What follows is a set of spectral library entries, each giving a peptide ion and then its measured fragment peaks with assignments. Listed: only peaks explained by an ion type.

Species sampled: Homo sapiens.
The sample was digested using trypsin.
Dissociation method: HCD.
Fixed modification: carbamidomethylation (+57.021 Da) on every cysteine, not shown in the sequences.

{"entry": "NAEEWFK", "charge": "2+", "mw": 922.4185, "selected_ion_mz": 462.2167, "productMz": [102.055,120.081,129.102,130.086,147.113,158.092,159.092,169.061,173.092,186.087,201.086,259.092,276.171,294.181,298.104,315.131,316.130,330.129,480.259,591.292,609.303,720.336,738.345,809.379], "relInt": [26,54,77,41,75,100,52,24,18,33,10,9,9,86,7,5,11,7,48,38,60,34,62,33], "ion": ["imm(E)","imm(F)","y1-H2O","y1-NH3","y1","a2","imm(W)","b2-NH3","int. AE-CO","b2","int. AE","int. EE","y2-H2O","y2","b3-NH3","b3","int. EW","int. AEE","y3","y4-H2O","y4","y5-H2O","y5","y6"]}
Posterior probability: 99%

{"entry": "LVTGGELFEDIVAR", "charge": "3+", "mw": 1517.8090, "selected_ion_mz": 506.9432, "productMz": [102.055,120.081,175.119,185.164,187.071,201.123,213.159,229.129,244.093,246.155,249.123,277.117,300.156,345.140,345.224,458.308,529.297,539.280,557.291,573.334,652.367,684.368,702.377,849.442,962.524], "relInt": [13,100,19,38,12,10,11,10,5,17,8,6,5,18,34,33,12,5,14,56,10,6,49,26,13], "ion": ["imm(E)","imm(F)","y1","a2","int. GE","int. VT","b2","y2-NH3","int. GGE","y2","int. FE-CO","int. FE","int. GEL","int. TGGE","y3","y4","a6","b6-H2O","b6","y5","b7-H2O","y6-H2O","y6","y7","y8"]}
Posterior probability: 99%